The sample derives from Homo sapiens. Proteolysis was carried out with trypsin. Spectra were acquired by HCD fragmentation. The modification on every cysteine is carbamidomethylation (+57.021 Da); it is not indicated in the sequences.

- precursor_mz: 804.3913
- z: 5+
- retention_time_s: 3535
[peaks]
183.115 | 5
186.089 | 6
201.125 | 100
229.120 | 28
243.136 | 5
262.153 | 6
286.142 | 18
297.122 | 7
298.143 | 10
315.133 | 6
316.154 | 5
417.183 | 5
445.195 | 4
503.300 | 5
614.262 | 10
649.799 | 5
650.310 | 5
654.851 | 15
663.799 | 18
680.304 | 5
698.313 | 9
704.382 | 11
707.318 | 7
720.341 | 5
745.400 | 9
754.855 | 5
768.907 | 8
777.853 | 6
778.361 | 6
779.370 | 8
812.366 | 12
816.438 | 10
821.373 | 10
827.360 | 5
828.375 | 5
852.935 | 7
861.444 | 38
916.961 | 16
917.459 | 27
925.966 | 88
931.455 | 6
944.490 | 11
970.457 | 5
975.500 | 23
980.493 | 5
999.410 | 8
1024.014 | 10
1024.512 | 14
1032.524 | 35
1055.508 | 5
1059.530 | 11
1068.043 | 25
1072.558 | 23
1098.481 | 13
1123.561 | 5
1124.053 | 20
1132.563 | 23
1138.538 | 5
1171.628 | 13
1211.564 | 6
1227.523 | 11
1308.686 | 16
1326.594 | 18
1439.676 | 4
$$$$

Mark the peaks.
a(2) at 201.125 | y(16)++ at 925.966 | y(15)++ at 861.444 | y(18)++ at 1032.524 | b(2) at 229.120 | y(16)-NH3++ at 917.459 | y(19)++ at 1068.043 | y(20)++ at 1132.563 | y(17)++ at 975.500 | y(9) at 1072.558 | y(20)-NH3++ at 1124.053 | b(12) at 1326.594 | b(3) at 286.142 | b(12)++ at 663.799 | y(16)-H2O++ at 916.961 | y(11) at 1308.686 | y(11)++ at 654.851 | y(18)-NH3++ isotope at 1024.512 | y(10) at 1171.628 | b(15)-H2O++ at 812.366 | b(11) at 1227.523 | y(12)++ at 704.382 | y(19)-NH3++ at 1059.530 | y(8) at 944.490 | b(11)++ at 614.262 | IDS-H2O internal at 298.143 | y(18)-NH3++ at 1024.014 | b(15)++ at 821.373 | y(7) at 816.438 | y(6) at 745.400 | y(13)++ at 768.907 | y(15)-NH3++ at 852.935 | EQG-H2O internal at 297.122 | EQG internal at 315.133 | b(14)++ isotope at 778.361 | y(2) at 262.153 | b(14)++ at 777.853 | QG internal at 186.089 | b(13)++ at 720.341 | y(20)-H2O++ at 1123.561 | y(4) at 503.300 | b(4) at 417.183 | IE internal at 243.136 | IDS internal at 316.154 | DSIE internal at 445.195 | b(13) at 1439.676

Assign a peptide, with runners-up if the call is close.
- DLGMMIHEQGDVIDSIEANVENAEVHVQQANQQLSR [0.99]

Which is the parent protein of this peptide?
Syntaxin-7 (STX7, O15400), residues 191 to 226.

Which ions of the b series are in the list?
b2, b3, b4, b11, b12, b13, b14 and b15.

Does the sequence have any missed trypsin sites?
No.